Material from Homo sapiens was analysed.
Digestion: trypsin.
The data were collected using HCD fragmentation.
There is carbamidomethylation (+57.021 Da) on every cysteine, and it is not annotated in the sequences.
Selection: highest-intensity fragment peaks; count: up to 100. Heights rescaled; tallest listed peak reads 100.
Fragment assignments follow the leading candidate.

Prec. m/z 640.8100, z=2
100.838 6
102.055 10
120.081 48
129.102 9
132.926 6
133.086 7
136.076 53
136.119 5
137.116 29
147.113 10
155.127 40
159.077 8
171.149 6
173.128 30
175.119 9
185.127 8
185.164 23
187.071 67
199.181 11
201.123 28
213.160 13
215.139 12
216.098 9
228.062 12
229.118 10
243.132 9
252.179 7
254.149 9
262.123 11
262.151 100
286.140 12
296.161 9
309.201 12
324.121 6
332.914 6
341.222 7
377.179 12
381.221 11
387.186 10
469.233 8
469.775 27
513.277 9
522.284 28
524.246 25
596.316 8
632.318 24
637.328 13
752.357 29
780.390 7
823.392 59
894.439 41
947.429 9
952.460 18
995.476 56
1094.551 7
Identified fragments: y1 at 175.119 | y2 at 262.151 | y3 at 377.179 | y4 at 524.246 | y5 at 637.328 | y6 at 752.357 | y7 at 823.392 | y8 at 894.439 | y9 at 995.476 | y10 at 1094.551 | b2 at 187.071 | b3 at 286.140 | b4 at 387.186 | a2 at 159.077 | int. VT-28 at 173.128 | int. VT at 201.123 | int. EV at 229.118 | immonium E at 102.055 | immonium F at 120.081
ID: GEVTAADLFN[Deamidated]SR
ID confidence: almost certain, 99%
Chemical formula: C54H85N15O21
Theoretical neutral mass: 1279.6044 Da
Precursor mass error: +0.8 ppm
Explained intensity: 54%
Cleavages seen: 10 of 11
Source protein: Epiplakin (EPPK1, P58107)
Location: 1852-1863
Species: Homo sapiens
Observed mass: 1279.605 Da
Order taken from the database: G1-E2